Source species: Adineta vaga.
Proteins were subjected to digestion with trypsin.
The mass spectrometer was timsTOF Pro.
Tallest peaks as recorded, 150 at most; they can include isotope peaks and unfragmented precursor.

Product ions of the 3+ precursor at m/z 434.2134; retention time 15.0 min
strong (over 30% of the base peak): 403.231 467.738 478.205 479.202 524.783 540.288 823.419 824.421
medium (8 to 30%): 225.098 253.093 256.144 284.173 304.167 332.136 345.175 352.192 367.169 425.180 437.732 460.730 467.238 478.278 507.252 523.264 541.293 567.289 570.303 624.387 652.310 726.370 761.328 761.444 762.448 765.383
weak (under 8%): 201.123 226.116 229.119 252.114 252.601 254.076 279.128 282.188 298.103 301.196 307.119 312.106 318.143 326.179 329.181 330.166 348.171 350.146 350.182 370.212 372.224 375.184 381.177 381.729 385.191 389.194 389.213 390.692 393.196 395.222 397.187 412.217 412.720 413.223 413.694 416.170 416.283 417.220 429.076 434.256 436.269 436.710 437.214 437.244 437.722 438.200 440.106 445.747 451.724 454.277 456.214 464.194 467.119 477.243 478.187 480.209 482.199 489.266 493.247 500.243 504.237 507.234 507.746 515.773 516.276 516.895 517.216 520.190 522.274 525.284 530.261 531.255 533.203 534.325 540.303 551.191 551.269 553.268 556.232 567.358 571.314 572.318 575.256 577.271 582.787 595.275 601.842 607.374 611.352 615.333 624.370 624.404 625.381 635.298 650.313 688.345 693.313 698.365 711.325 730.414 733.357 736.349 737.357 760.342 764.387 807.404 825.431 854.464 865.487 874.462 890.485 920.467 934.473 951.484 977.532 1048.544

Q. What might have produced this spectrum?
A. HDPQPWHVER [0.99]

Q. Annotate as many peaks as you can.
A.
- internal-VE-CO, 201.12
- a2, 225.10
- internal-VE, 229.12
- b2, 253.09
- b5-H2O^2+, 279.13
- y2, 304.17
- b3-H2O, 332.14
- b3, 350.15
- y8^3+, 350.18
- b6^2+, 381.18
- y3, 403.23
- y6^2+, 412.22
- internal-DPQP, 438.20
- y7-H2O^2+, 467.24
- y7-NH3^2+, 467.74
- b4, 478.21
- y8-H2O^2+, 515.77
- y4-H2O, 522.27
- y4-NH3, 523.26
- y4, 540.29
- y4 13C, 541.29
- b5, 575.26
- y5, 726.37
- b6, 761.33
- y6, 823.42
- y6 13C, 824.42
- y6 13C2, 825.43
- y7, 951.48
- y8, 1048.54